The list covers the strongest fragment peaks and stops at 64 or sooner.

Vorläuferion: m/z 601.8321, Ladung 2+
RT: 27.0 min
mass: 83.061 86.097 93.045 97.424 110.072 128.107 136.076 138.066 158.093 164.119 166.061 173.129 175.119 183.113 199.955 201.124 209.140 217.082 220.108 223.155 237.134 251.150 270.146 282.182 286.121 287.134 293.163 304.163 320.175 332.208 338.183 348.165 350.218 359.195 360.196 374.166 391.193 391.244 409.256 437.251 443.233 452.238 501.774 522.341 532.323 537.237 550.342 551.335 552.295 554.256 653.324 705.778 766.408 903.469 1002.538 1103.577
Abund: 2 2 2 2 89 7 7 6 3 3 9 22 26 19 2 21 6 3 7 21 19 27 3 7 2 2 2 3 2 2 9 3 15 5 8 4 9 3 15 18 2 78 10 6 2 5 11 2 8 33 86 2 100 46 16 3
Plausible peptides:
1. VTVHLVYSER, very strong
Mods: none
Calculated monoisotopic mass: 1201.6455 Da
Precursor error: +3.4 ppm
Backbone bonds with an ion: 9 of 9
Protein match: Uncharacterized protein C17orf78 homolog (Gm11437, Q5QR91)
Organism: Mus musculus
Neutral mass: 1201.650 Da
Ion assignments:
86.097 → L/I immonium
110.072 → H immonium
136.076 → Y immonium
158.093 → y1-NH3
173.129 → a2
175.119 → y1
183.113 → b2-H2O
201.124 → b2
209.140 → int(VH-CO)
217.082 → int(SE)
223.155 → int(HL-CO)
237.134 → int(VH)
251.150 → int(HL)
282.182 → b3-H2O
287.134 → y2-NH3
304.163 → y2
338.183 → int(TVH)
350.218 → int(VHL)
374.166 → y3-NH3
391.193 → y3
409.256 → a4
437.251 → b4
443.233 → y7-H2O++
452.238 → y7++
501.774 → y8++
532.323 → b5-H2O
552.295 → y9++
554.256 → y4
653.324 → y5
766.408 → y6
903.469 → y7
1002.538 → y8
1103.577 → y9

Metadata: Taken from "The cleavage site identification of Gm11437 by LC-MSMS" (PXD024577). Source organism: Mus musculus. The study aims to find the cleavage site that produces Famsin, the N-terminal cleavage product of the single-transmembrane protein Gm11437. The N-terminal product was purified from the culture medium of Sf9 insect cells infected with Gm11437-FLAG-His. The protein gel band was digested with different protease combinations and analysed by LC-MS/MS to map its sequence. Cleaved with trypsin. Note that the instrument was Q Exactive.